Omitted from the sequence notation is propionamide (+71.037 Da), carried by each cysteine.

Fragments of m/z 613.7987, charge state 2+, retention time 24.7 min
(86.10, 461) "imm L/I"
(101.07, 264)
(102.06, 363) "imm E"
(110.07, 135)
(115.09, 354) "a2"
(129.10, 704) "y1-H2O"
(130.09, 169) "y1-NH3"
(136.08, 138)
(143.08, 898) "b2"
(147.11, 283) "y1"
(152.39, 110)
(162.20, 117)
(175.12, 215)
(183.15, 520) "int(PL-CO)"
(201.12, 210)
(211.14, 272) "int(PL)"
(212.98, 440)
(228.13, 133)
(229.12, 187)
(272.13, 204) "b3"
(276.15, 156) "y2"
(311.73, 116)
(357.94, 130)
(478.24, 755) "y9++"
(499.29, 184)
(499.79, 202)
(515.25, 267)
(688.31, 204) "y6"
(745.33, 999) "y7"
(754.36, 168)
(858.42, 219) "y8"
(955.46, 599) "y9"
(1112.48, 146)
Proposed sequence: AAEPLGPDAEEK, 99%
Theoretical neutral mass: 1225.5826 Da
Mass error: +0.2 ppm
Cleavages seen: 7 of 11
Protein match: ATP-dependent RNA helicase SUPV3L1, mitochondrial (SUPV3L1, A0AAF6DLT1)
Measured neutral mass: 1225.583 Da

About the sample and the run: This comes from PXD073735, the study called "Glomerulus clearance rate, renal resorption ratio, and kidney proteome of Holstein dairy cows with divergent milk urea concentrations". This sample is of Bos taurus origin. Experimental condition: strain: German Holstein; material: kidney cortex and medulla; medium: total mixed ration, 15% crude protein. The protease used was trypsin. Data were collected on Q Exactive HF.